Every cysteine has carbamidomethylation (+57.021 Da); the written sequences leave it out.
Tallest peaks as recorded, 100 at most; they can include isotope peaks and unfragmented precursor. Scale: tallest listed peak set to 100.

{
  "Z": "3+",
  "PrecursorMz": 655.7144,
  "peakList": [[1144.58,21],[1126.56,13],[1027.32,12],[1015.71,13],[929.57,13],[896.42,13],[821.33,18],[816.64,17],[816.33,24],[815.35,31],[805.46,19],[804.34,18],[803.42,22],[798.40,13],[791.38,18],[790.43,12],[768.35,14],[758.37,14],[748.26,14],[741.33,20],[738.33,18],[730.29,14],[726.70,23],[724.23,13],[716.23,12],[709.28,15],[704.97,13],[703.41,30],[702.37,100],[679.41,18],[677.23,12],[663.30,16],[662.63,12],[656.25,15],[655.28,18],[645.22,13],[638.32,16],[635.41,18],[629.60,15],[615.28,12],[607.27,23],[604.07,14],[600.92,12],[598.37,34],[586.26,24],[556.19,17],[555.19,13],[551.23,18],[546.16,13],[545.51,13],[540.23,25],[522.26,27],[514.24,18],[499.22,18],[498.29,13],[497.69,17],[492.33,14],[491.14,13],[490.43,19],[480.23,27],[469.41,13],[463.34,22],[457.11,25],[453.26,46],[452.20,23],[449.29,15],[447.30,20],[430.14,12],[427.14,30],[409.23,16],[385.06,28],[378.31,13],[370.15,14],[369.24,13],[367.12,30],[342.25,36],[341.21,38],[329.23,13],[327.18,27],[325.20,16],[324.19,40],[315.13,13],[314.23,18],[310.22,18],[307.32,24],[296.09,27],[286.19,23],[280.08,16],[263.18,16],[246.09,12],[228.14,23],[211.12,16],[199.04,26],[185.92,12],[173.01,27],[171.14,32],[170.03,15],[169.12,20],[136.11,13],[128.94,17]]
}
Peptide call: ESPAIPIIESLLSQGAIVK (prob. 99%)
Matched intensity: 22% | Backbone bonds with an ion: 9 of 18 | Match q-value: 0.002 | Source protein: UDP-glucose 6-dehydrogenase (Tery_2263, Q112T3) | Species: Trichodesmium erythraeum | Precursor neutral mass: 1964.121 Da | Stretches of unproven order: E1-A4, P6-I7, E9-L11, Q14-G15, A16-I17, V18-K19
Peak annotations: 246.09 = y2, 341.21 = y3-H2O, 367.12 = b4-H2O, 385.06 = b4, 430.14 = y4, 498.29 = b5, 598.37 = y6-NH3, 615.28 = y6, 629.60 = y12++, 702.37 = y7, 703.41 = y7 13C, 768.35 = b15++, 803.42 = b8-H2O, 815.35 = y8, 821.33 = b8, 1144.58 = y11

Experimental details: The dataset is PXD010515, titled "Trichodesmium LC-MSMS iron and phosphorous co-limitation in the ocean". The analysed material came from Trichodesmium erythraeum IMS101. Experimental condition: strain: IMS101. The digest was prepared with trypsin. Tandem mass spectra were obtained on Orbitrap Fusion. Fragment m/z values are accurate only to about 0.5.